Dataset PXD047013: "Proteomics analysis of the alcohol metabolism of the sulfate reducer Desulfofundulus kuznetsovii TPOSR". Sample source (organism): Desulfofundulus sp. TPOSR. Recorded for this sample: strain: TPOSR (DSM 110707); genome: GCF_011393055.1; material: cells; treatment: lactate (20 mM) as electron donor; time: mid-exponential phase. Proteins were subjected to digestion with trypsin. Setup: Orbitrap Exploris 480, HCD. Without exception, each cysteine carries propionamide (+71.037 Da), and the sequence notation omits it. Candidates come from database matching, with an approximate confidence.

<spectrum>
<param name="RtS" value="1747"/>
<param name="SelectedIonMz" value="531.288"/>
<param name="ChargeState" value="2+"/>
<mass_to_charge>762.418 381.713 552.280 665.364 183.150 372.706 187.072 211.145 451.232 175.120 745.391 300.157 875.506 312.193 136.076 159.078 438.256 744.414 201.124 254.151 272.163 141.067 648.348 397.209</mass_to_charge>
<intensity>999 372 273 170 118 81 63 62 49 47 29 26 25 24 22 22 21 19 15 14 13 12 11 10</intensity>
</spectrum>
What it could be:
1) ADIPLTFER [99%]
Elemental formula: C48H76N12O15; Monoisotopic mass: 1060.5553 Da; Share of listed intensity explained: 97%; Bonds covered: 6 of 8; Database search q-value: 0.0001; Source protein: Flotillin-like protein FloA (floA, A0A1M6AAI3); Protein positions: 102-110; Observed mass: 1060.561 Da; Order taken from the database: A1-D2, F7-E8
Peak annotations: 159.078 (a2), 175.120 (y1), 183.150 (IP-CO internal), 187.072 (b2), 211.145 (IP internal), 272.163 (a3), 300.157 (b3), 312.193 (PLT internal), 372.706 (y6-H2O 2+), 381.713 (y6 2+), 397.209 (b4), 438.256 (y7 2+), 451.232 (y3), 552.280 (y4), 665.364 (y5), 744.414 (y6-H2O), 745.391 (y6-NH3), 762.418 (y6), 875.506 (y7)